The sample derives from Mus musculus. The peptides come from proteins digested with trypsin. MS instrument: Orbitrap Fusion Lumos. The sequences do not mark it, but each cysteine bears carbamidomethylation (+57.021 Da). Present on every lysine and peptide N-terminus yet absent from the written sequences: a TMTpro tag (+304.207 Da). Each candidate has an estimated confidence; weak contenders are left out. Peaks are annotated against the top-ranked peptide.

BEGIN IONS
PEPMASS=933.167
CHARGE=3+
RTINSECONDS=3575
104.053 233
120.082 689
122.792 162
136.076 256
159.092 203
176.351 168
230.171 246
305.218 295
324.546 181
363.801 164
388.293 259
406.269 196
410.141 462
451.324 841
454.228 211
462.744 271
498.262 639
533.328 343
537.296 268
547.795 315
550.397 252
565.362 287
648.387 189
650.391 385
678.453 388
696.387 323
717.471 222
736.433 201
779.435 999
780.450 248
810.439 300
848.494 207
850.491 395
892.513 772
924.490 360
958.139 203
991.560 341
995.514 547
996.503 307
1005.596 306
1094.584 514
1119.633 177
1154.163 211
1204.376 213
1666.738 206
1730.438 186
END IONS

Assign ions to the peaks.
451.32 y1 +K
565.36 y2 +N
678.45 y3 +I
850.49 y5 +GD
533.33 b2 +LD
696.39 b3 +Y
810.44 b4 +N
924.49 b5 +N
995.51 b6 +A
1094.58 b7 +V
410.14 internal MYD
104.05 M immonium
120.08 F immonium
136.08 Y immonium
305.22 whole tag

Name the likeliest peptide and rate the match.
LDYNNAVMYDFLALGDINK
Reliability: very strong
Could also be: none found

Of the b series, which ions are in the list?
b2, b3, b4, b5, b6 and b7.